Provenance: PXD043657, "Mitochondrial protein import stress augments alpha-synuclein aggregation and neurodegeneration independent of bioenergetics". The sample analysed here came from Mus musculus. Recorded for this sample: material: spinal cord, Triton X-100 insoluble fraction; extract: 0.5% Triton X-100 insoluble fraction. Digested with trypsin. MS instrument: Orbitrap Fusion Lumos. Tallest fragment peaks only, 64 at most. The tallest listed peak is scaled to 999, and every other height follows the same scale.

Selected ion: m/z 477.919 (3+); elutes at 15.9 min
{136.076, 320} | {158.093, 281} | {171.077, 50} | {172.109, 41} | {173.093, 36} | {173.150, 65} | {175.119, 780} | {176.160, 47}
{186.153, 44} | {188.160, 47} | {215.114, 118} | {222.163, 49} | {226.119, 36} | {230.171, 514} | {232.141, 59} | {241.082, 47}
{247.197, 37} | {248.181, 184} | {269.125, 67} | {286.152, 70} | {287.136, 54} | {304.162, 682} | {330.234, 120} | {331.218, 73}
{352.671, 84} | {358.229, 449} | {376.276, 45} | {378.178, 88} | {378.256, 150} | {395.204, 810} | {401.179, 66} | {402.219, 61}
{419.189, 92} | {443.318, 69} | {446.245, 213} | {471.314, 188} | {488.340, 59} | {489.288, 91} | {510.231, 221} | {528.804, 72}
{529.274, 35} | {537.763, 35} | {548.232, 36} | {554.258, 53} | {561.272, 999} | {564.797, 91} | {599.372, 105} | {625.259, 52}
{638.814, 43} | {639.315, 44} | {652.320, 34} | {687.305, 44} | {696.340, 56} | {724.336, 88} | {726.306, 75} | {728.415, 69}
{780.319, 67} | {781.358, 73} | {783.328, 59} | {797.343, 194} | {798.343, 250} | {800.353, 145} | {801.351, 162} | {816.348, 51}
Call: (tmt)-QIQEERDER
Match confidence: 99%
Close rivals: none
PTMs: a TMT 6/10/11-plex tag on the N-terminus; Theoretical neutral mass: 1430.7317 Da; Explained intensity: 41%; Cleavages seen: 7 of 8; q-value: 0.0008; Organism: Mus musculus; Precursor neutral mass: 1430.735 Da
Marked peaks: 175.119 y(1); 304.162 y(2); 230.171 intact tag; 358.229 b(1); 158.093 y(1)-NH3; 471.314 b(2); 330.234 a(1); 599.372 b(3); 419.189 y(3); 564.797 b(7)++; 352.671 y(5)++; 286.152 y(2)-H2O; 728.415 b(4); 443.318 a(2); 401.179 y(3)-H2O; 287.136 y(2)-NH3; 816.348 y(6)-NH3; 687.305 y(5)-NH3; 537.763 y(8)++